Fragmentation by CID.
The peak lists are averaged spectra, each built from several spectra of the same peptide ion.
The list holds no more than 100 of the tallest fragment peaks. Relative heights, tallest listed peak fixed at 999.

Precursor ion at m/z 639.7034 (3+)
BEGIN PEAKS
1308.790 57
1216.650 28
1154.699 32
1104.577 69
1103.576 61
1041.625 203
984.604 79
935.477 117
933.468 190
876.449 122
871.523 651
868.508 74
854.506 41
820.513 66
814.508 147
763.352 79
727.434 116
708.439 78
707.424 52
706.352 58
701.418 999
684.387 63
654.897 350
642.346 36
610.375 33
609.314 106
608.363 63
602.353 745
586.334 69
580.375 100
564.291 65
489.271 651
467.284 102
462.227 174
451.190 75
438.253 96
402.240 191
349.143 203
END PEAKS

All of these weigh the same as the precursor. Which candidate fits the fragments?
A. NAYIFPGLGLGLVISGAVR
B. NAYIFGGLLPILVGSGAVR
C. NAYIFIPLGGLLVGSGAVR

Answer: A, NAYIFPGLGLGLVISGAVR.

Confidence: 99%
What each peak is:
349.14 → b3+
402.24 → y4+
462.23 → b4+
489.27 → y5+
602.35 → y6+
654.90 → y14++
684.39 → y7-NH3+
701.42 → y7+
706.35 → b6+
763.35 → b7+
814.51 → y8+
854.51 → y9-NH3+
871.52 → y9+
876.45 → b8+
933.47 → b9+
984.60 → y10+
1041.63 → y11+
1103.58 → b11+
1104.58 → b11+ isotope
1154.70 → y12+
1216.65 → b12+
1308.79 → y14+